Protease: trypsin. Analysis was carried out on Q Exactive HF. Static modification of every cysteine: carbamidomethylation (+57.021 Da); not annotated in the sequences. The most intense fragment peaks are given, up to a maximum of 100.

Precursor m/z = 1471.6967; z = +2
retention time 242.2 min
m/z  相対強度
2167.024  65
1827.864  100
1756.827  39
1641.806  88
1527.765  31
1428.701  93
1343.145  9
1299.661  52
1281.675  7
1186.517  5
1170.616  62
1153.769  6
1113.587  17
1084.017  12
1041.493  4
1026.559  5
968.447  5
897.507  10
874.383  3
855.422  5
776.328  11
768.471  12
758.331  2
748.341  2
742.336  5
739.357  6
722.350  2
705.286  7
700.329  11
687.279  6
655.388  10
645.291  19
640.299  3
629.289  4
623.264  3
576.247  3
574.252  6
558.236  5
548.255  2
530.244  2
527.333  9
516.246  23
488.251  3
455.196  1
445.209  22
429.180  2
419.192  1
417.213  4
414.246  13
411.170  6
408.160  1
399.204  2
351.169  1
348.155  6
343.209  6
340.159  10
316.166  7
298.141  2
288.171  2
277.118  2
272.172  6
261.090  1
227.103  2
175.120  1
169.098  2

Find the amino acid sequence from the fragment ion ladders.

With a charge of 2+, the precursor at m/z 1471.6967 amounts to 2941.379 Da as a neutral molecule.

y series, C-terminal residue first, counted from water plus a proton (19.018):
y1 175.120: +156.102 = R
y2 272.172: +97.052 = P
y3 343.209: +71.037 = A
y4 414.246: +71.037 = A
y5 527.333: +113.087 = L/I
y6 655.388: +128.055 = Q
y7 768.471: +113.083 = L/I
y8 897.507: +129.036 = E
y9 1026.559: +129.052 = E
y10 1113.587: +87.028 = S
y11 1170.616: +57.029 = G
y12 1299.661: +129.045 = E
y13 1428.701: +129.040 = E
y14 1527.765: +99.064 = V
y15 1641.806: +114.041 = N
y16 1756.827: +115.021 = D
y17 1827.864: +71.037 = A
y 2167.024: +339.160 = an open gap
From: last y ion; to: whole peptide (MH+); difference: 775.36 = an open gap

In the b series, reading runs from the N-terminus and begins at a proton (1.007):
b2 261.090: +260.083 = a gap, perhaps E + M
b4 429.180: +168.090 = a gap, perhaps A + P
b5 576.247: +147.067 = F
b6 705.286: +129.039 = E
b7 776.328: +71.042 = A

What the steps support is <gap 260.083><gap 168.090>FEA<gap 339.160>ADNVEEGSEELQLAAPR; they leave the rest open. I and L are not distinguished.

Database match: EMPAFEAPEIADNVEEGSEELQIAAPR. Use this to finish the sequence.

260.083: EM, 260.083 by calculation
168.090: PA, 168.090 by calculation
339.160: PEI, 339.179 by calculation
Its calculated mass is 2941.365 Da, and the precursor gives 2941.379.

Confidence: 99%
Peak labels: 1827.86 y17, 1428.70 y13, 1641.81 y15, 2167.02 y20, 1170.62 y11, 1299.66 y12, 1756.83 y16, 1527.77 y14, 516.25 internal PAFEA, 445.21 internal PAFE, 1113.59 y10, 414.25 y4, 768.47 y7, 1084.02 y20^2, 776.33 b7, 655.39 y6, 897.51 y8, 527.33 y5, 705.29 b6, 316.17 internal PAF, 272.17 y2, 348.16 internal AFE, 343.21 y3, 411.17 b4-18, 687.28 b6-18, 1026.56 y9, 558.24 b5-18, 576.25 b5, 548.26 a5, 169.10 internal PA, 277.12 internal FE, 227.10 internal PE, 429.18 b4, 298.14 internal EAP, 261.09 b2, 419.19 internal AFEA, 175.12 y1